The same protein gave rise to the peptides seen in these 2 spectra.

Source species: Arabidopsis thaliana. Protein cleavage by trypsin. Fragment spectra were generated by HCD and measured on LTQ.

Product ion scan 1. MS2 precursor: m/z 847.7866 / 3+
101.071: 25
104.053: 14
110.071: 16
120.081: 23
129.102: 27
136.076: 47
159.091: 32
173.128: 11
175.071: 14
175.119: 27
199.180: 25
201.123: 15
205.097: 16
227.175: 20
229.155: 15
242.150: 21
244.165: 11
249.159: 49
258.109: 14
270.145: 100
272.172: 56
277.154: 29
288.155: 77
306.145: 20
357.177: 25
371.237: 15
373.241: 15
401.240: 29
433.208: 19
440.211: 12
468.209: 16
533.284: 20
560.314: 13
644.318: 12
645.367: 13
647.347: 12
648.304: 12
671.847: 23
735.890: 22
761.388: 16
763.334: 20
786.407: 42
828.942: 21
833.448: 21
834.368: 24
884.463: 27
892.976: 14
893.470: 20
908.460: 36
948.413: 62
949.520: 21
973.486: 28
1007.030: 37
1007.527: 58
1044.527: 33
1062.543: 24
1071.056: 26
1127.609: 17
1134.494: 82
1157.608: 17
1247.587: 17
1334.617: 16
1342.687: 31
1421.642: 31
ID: SSLLQDIQSVKPTHVFNSAGVTGR (very high, 99%)
Ion assignments: [(101.071, "Imm-Q"), (110.071, "Imm-H"), (120.081, "Imm-F"), (173.128, "int. SL-CO"), (175.071, "b(2)"), (175.119, "y(1)"), (199.180, "int. LL-CO"), (201.123, "int. SL"), (227.175, "int. LL"), (242.150, "int. LQ"), (270.145, "b(3)-H2O"), (288.155, "b(3)"), (357.177, "int. LQD"), (401.240, "b(4)"), (560.314, "y(6)"), (644.318, "b(6)"), (647.347, "y(7)"), (671.847, "y(13) 2+"), (735.890, "y(14) 2+"), (761.388, "y(8)"), (828.942, "y(16) 2+"), (884.463, "y(17)-NH3 2+"), (892.976, "y(17) 2+"), (893.470, "y(17) 2+ 13C"), (908.460, "y(9)"), (949.520, "y(18) 2+"), (1007.030, "y(19) 2+"), (1007.527, "y(10)"), (1062.543, "y(20)-NH3 2+"), (1071.056, "y(20) 2+"), (1127.609, "y(21) 2+"), (1342.687, "y(13)")]

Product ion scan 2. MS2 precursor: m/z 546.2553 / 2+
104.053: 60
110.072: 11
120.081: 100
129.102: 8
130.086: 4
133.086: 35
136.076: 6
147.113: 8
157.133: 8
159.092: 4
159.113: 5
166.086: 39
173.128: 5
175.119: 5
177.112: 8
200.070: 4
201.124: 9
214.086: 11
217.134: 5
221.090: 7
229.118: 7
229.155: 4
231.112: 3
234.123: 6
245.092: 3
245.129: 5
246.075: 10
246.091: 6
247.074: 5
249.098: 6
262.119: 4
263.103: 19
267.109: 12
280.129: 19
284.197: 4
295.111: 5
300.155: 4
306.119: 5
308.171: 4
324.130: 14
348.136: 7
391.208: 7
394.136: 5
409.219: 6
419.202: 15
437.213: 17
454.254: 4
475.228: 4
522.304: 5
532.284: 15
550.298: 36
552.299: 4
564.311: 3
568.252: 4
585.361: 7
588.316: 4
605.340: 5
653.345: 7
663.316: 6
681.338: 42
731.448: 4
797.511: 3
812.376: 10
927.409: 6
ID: EHGLLMMNF (very high, 99%)
Ion assignments: [(104.053, "Imm-M"), (110.072, "Imm-H"), (120.081, "Imm-F"), (166.086, "y(1)"), (246.091, "int. MN"), (249.098, "b(2)-H2O"), (262.119, "y(2)-H2O"), (263.103, "y(2)-NH3"), (267.109, "b(2)"), (280.129, "y(2)"), (284.197, "int. GLL"), (306.119, "b(3)-H2O"), (308.171, "int. HGL"), (324.130, "b(3)"), (409.219, "a(4)"), (419.202, "b(4)-H2O"), (437.213, "b(4)"), (522.304, "a(5)"), (532.284, "b(5)-H2O"), (550.298, "b(5)"), (653.345, "a(6)"), (681.338, "b(6)"), (812.376, "b(7)")]

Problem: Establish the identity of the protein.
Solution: Trifunctional UDP-glucose 4,6-dehydratase/UDP-4-keto-6-deoxy-D-glucose 3,5-epimerase/UDP-4-keto-L-rhamnose-reductase RHM1 (RHM1, Q9SYM5).

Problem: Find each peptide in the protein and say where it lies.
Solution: SSLLQDIQSVKPTHVFNSAGVTGR (422-445), EHGLLMMNF (475-483).

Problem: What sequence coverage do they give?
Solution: They cover 33 of 669 residues (5%).